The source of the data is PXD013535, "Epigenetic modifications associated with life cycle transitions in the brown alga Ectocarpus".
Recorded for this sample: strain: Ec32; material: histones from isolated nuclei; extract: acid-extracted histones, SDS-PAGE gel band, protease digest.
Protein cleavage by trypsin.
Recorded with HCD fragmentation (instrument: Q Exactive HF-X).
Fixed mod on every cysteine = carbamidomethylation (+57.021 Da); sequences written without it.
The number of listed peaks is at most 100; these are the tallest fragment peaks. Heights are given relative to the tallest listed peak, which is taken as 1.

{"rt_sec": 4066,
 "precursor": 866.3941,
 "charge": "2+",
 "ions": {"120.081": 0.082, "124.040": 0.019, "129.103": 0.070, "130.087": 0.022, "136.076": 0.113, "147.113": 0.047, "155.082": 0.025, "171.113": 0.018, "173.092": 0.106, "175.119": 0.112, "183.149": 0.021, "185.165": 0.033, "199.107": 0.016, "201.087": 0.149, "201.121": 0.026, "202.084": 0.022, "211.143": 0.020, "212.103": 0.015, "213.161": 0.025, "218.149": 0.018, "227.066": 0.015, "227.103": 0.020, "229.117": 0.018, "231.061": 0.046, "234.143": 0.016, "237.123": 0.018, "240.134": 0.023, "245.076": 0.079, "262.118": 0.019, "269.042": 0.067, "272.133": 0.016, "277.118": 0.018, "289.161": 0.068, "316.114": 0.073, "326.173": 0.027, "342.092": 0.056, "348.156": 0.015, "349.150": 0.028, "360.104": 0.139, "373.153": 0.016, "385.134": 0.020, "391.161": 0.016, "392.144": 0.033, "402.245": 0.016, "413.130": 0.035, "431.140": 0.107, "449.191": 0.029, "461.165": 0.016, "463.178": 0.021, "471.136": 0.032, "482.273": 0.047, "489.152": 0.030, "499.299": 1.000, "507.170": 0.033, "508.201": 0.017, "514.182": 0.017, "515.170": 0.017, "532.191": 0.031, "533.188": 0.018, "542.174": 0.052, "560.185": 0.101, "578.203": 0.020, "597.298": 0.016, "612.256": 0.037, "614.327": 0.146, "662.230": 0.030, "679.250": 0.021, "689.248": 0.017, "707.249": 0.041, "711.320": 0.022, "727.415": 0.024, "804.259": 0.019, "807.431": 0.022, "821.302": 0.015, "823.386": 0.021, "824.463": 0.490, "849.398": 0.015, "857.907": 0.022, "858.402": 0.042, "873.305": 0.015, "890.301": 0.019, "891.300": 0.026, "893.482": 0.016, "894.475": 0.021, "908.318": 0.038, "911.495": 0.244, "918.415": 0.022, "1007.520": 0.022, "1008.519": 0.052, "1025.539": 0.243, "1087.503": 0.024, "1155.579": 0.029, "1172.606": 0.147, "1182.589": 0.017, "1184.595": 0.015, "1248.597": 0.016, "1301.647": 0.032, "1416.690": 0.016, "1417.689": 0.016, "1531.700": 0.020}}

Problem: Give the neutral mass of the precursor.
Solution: The calculation (m/z − 1.00728) × 2 returns 1730.774 Da.

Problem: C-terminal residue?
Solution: R = arginine.

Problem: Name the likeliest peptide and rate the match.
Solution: AEDDEFNSPIDPLNR [0.99]

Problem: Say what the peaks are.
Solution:
| m/z | ion |
|---|---|
| 120.081 | imm. F |
| 173.092 | a2 |
| 175.119 | y1 |
| 183.149 | internal-PI-CO |
| 201.087 | b2 |
| 202.084 | internal-NS |
| 211.143 | internal-PI |
| 227.066 | internal-ED-H2O |
| 229.117 | internal-ID |
| 231.061 | internal-DD |
| 245.076 | internal-ED |
| 262.118 | internal-FN |
| 272.133 | y2-NH3 |
| 277.118 | internal-EF |
| 289.161 | y2 |
| 316.114 | b3 |
| 326.173 | internal-PID |
| 342.092 | internal-EDD-H2O |
| 349.150 | internal-FNS |
| 360.104 | internal-EDD |
| 373.153 | internal-EFN-H2O |
| 391.161 | internal-EFN |
| 392.144 | internal-DEF |
| 402.245 | y3 |
| 413.130 | b4-H2O |
| 431.140 | b4 |
| 482.273 | y4-NH3 |
| 499.299 | y4 |
| 507.170 | internal-DDEF |
| 532.191 | a5 |
| 542.174 | b5-H2O |
| 560.185 | b5 |
| 597.298 | y5-NH3 |
| 614.327 | y5 |
| 689.248 | b6-H2O |
| 707.249 | b6 |
| 727.415 | y6 |
| 804.259 | b7-NH3 |
| 807.431 | y7-NH3 |
| 821.302 | b7 |
| 824.463 | y7 |
| 891.300 | b8-NH3 |
| 893.482 | y8-H2O |
| 894.475 | y8-NH3 |
| 908.318 | b8 |
| 911.495 | y8 |
| 1007.520 | y9-H2O |
| 1008.519 | y9-NH3 |
| 1025.539 | y9 |
| 1155.579 | y10-NH3 |
| 1172.606 | y10 |
| 1301.647 | y11 |
| 1416.690 | y12 |
| 1417.689 | y12 iso1 |
| 1531.700 | y13 |

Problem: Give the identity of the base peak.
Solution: Peak at m/z 499.299, assigned y4: the last 4 residues (PLNR), charge 1+.

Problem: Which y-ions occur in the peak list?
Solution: y1, y2, y3, y4, y5, y6, y7, y8, y9, y10, y11, y12 and y13.

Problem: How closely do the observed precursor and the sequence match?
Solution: m/z calculated: 866.3947. Resulting error: -0.6 ppm.

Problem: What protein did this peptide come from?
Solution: EsV-1-166 (Esi_0114_0016, D8LD65), residues 179 to 193; number of other genes with the same peptide: 1.